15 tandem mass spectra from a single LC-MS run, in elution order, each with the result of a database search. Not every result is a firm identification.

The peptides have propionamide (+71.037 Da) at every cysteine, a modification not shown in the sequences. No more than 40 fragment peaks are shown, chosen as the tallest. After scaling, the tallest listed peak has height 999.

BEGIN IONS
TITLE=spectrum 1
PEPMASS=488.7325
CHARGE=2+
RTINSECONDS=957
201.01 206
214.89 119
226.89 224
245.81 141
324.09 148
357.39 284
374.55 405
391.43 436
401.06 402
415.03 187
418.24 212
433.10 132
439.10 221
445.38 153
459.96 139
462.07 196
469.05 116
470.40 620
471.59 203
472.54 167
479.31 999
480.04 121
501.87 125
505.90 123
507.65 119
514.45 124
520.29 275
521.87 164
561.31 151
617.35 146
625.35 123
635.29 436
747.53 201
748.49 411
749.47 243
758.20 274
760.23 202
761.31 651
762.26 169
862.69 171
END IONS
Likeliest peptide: EVLDESER
Assignment confidence: 0.90
Could also be: none in contention
Modified residues: none
Source protein: AMP-binding protein (Defa_24130, A0ABQ0EAX0)
Position in protein: 15-22
Taxon: Desulfovibrio falkowii
Stretches of unproven order: E1-V2, S6-R8
Fragment ions:
391.43 y(3)
520.29 y(4)
635.29 y(5)
748.49 y(6)
617.35 y(5)-H2O
201.01 a(2)
479.31 precursor-H2O^2
749.47 y(6) 13C

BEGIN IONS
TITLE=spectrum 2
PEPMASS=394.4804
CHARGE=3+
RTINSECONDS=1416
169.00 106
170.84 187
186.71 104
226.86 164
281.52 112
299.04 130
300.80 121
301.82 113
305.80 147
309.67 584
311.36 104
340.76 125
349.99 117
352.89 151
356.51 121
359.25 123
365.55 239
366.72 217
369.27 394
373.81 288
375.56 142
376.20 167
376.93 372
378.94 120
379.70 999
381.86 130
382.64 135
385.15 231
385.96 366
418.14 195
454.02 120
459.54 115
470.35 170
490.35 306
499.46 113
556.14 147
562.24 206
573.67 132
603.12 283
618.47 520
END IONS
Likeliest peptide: unassigned

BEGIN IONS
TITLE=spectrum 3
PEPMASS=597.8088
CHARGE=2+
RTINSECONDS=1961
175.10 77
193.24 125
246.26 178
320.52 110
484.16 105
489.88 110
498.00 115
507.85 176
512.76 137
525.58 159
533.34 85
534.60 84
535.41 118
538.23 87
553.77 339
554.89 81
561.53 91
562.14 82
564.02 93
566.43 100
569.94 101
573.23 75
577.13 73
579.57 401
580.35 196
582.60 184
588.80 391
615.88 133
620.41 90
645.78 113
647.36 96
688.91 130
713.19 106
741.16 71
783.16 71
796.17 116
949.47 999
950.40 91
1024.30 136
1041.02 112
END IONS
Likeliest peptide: GIGYLSKDDAR
Assignment confidence: 0.60
Could also be: none in contention
Fragment ions:
175.10 y(1)
246.26 y(2)
484.16 y(8)^2
1024.30 y(9)
512.76 y(9)^2
949.47 b(9)
573.23 b(6)-H2O
588.80 precursor-H2O^2
950.40 b(9) 13C

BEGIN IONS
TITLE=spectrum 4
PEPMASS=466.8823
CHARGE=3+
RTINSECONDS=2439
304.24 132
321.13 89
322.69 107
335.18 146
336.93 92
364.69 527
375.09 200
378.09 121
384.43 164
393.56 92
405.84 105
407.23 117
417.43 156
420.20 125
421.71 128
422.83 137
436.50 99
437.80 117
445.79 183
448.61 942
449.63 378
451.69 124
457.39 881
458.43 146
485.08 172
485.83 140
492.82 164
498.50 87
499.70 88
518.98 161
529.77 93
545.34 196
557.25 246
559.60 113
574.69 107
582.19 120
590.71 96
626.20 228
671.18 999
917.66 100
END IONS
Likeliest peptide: unassigned

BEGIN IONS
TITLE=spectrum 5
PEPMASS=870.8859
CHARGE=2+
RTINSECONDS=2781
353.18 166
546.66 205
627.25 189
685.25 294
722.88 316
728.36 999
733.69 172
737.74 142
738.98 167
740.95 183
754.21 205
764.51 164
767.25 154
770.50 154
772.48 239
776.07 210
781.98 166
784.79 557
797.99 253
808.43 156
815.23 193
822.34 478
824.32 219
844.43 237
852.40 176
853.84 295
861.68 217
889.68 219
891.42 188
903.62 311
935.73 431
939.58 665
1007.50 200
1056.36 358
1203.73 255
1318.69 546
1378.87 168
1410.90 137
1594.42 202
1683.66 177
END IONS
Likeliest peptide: TAIHDFEGDQTYSEK
Assignment confidence: 0.99
Could also be: none in contention
Modified residues: none
Source protein: DJ-1/PfpI family protein (Defa_09360, A0ABQ0E6S0)
Position in protein: 46-60
Taxon: Desulfovibrio falkowii
Stretches of unproven order: T1-A2, D5-F6, E7-Q10, T11-E14
Fragment ions:
627.25 y(5)
1056.36 y(9)
1318.69 y(11)
728.36 y(12)^2
784.79 y(13)^2
685.25 b(6)
1594.42 b(14)
797.99 b(14)^2
852.40 y(7)-H2O
861.68 precursor-H2O^2

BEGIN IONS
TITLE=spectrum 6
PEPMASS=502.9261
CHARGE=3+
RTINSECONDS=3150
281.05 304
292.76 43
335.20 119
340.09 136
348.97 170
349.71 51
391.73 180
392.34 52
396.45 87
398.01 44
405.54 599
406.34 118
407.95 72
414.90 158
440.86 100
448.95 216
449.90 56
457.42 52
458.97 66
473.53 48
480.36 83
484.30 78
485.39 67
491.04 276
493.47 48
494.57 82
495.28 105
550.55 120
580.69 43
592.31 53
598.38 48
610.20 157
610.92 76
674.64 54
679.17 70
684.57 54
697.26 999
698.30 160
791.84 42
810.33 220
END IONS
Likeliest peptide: CLKAPILSDSSCK
Assignment confidence: 0.99
Could also be: none in contention
Modified residues: only the fixed ones
Source protein: Serine protease 1 (PRSS1, P00760)
Position in protein: 160-172
Taxon: Bos taurus
Stretches of unproven order: C1-P5, I6-S8, S11-K13
Fragment ions:
495.28 y(4)
610.20 y(5)
292.76 b(5)^2
550.55 b(10)^2
340.09 y(6)-H2O^2 or b(6)-H2O^2
348.97 y(6)^2 or b(6)^2
405.54 y(7)^2 or b(7)^2
697.26 y(6) or b(6)
810.33 y(7) or b(7)

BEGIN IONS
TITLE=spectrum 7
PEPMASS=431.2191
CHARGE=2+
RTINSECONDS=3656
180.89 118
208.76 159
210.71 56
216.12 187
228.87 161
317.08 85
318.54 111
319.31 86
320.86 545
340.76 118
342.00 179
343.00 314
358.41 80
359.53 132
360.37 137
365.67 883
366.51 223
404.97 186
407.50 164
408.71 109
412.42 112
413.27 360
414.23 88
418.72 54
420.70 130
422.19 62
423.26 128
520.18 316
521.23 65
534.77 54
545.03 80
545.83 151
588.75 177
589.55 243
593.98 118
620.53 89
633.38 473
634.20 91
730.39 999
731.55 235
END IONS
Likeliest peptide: MPLDVMR
Assignment confidence: 0.60
Could also be: none in contention
Fragment ions:
404.97 y(3)
520.18 y(4)
633.38 y(5)
317.08 y(5)^2
730.39 y(6)
365.67 y(6)^2
228.87 b(2)
342.00 b(3)
422.19 precursor-H2O^2
521.23 y(4) 13C
634.20 y(5) 13C
731.55 y(6) 13C

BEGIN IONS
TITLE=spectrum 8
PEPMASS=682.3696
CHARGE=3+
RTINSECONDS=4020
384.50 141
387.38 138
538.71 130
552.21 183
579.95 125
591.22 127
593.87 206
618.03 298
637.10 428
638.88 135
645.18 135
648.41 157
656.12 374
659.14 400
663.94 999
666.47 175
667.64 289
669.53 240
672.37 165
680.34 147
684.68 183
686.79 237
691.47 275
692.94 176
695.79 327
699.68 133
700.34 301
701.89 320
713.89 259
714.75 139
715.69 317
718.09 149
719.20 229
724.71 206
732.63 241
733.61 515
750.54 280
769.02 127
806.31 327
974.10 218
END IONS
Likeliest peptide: unidentified

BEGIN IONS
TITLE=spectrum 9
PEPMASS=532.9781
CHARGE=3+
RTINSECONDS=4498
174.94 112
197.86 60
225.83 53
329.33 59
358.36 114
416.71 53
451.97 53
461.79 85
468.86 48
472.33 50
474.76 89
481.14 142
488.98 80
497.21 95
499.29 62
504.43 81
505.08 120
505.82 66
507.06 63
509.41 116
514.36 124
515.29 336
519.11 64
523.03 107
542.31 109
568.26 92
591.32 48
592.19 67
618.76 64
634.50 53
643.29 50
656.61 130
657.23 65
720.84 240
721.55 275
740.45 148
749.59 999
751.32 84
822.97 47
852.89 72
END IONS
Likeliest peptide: unidentified

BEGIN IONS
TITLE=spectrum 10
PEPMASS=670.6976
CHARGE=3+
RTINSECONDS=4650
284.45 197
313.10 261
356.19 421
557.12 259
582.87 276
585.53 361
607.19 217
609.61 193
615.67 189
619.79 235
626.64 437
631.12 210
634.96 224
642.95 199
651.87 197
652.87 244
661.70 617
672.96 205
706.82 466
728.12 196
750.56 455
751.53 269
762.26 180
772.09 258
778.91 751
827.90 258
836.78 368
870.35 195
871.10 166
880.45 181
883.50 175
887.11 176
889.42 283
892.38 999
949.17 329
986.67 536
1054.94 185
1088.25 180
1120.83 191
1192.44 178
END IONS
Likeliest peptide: no reliable match

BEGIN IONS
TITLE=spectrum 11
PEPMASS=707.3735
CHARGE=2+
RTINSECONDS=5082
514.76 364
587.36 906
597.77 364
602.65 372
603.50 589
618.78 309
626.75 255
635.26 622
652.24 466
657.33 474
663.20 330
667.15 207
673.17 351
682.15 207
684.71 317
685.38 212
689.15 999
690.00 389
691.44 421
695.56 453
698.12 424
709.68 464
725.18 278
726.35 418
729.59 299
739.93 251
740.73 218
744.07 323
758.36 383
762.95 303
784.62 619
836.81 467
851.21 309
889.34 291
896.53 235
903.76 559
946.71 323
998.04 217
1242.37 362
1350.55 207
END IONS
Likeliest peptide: unknown

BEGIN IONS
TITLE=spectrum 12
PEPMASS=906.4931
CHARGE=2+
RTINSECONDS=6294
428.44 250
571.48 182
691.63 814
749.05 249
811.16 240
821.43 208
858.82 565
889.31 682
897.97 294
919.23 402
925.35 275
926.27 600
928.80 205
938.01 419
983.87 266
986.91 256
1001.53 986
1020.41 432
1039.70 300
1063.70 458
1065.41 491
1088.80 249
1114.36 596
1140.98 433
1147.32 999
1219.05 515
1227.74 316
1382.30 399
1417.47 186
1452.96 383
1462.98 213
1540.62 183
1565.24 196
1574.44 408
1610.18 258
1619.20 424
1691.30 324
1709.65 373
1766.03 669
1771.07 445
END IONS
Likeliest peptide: LVFAPGLLGATNSPNANR
Assignment confidence: 0.90
Could also be: none in contention
Modified residues: none
Source protein: Aldehyde ferredoxin oxidoreductase C-terminal domain-containing protein (Defa_04250, A0ABQ0E5E6)
Position in protein: 53-70
Taxon: Desulfovibrio falkowii
Stretches of unproven order: L1-A4, P5-G6, G9-S13, P14-R18
Fragment ions:
571.48 y(5)
1001.53 y(10)
1114.36 y(11)
1227.74 y(12)
691.63 y(14)^2
1452.96 y(15) or b(15)

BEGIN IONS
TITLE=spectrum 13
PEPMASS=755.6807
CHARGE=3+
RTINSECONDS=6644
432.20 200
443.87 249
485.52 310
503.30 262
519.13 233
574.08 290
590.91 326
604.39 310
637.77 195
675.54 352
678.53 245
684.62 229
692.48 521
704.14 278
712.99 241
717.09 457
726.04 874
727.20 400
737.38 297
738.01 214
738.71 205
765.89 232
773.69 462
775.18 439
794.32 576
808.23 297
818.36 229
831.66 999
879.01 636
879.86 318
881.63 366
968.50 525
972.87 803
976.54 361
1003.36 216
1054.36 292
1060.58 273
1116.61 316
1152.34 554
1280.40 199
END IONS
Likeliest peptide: SAYPGQITSNMFCAGYLEGGK
Assignment confidence: 0.90
Could also be: none in contention
Modified residues: only the fixed ones
Source protein: Serine protease 1 (PRSS1, P00760)
Position in protein: 173-193
Taxon: Bos taurus
Stretches of unproven order: S1-A2, P4-Q6, S9-F12, A14-Y16, L17-E18, G19-K21
Fragment ions:
503.30 y(5)
794.32 y(8)
968.50 y(9)
775.18 y(14)^2
831.66 y(15)^2
972.87 y(18)^2
1054.36 y(19)^2
604.39 b(6)
818.36 b(8)
881.63 b(16)^2
1003.36 b(18)^2
765.89 y(14)-H2O^2

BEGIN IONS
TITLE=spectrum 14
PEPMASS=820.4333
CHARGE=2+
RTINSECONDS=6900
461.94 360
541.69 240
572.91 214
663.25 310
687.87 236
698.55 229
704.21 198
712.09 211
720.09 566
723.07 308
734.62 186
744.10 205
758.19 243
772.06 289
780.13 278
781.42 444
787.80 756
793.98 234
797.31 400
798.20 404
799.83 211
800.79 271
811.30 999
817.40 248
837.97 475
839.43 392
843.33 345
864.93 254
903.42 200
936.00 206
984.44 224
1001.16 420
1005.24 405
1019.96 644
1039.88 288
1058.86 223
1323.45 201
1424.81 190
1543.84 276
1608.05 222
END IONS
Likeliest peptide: unknown

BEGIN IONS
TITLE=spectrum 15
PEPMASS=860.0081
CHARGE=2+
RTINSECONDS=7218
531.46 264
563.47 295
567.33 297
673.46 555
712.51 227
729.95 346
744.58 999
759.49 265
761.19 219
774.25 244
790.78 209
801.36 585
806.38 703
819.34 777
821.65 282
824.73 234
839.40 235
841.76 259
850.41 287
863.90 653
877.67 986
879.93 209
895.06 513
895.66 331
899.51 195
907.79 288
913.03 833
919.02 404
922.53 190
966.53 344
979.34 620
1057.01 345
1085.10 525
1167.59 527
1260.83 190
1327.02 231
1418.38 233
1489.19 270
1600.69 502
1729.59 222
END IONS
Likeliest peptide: none found

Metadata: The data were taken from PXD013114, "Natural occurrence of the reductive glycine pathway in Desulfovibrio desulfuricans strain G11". The origin of the sample is Desulfovibrio falkowii. Conditions of this sample: strain: G11 (DSM 7057); material: cells; medium: heterotrophic (acetate/H2/CO2/sulphate); time: late exponential phase. Proteolysis was carried out with trypsin. Instrument = LTQ Orbitrap; fragmentation = CID. Low-resolution MS/MS; allow 0.5 m/z on fragment masses.